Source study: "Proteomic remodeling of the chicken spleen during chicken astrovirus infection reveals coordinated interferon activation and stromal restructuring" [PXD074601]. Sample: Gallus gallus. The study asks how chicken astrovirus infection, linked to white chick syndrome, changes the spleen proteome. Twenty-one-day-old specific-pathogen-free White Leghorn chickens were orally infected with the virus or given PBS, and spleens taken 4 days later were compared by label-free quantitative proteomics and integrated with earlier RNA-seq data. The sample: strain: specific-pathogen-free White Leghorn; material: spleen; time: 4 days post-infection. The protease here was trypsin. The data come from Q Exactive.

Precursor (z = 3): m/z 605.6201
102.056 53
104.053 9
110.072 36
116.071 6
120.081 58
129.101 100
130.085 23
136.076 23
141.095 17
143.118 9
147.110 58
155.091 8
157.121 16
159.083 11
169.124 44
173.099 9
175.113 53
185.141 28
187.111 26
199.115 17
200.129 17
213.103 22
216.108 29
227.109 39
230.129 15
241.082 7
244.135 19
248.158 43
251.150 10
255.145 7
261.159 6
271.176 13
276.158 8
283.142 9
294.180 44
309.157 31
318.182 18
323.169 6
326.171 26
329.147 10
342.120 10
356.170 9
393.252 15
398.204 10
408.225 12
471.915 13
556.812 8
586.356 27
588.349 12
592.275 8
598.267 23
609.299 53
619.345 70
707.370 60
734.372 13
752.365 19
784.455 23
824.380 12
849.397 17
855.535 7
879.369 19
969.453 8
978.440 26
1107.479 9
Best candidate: DGKPPNVEEDDPEVFK (confidence 99%)
Molecular formula: C79H119N19O30
Error: +0.8 ppm
Backbone bonds with an ion: 10 of 15
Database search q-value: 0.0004
Taxon: Gallus gallus
Measured neutral mass: 1813.838 Da
Order taken from the database: D1-P4, P5-N6, P12-E13
What each peak is: 102.06 (imm. E) | 120.08 (imm. F) | 129.10 (y1-H2O) | 130.09 (y1-NH3) | 147.11 (y1) | 283.14 (b3-H2O) | 294.18 (y2) | 309.16 (PPN internal) | 326.17 (PEV internal) | 393.25 (y3) | 398.20 (b4) | 408.23 (PPNV internal) | 592.28 (b6-NH3) | 609.30 (b6) | 619.35 (y5) | 734.37 (y6) | 849.40 (y7) | 978.44 (y8) | 1107.48 (y9)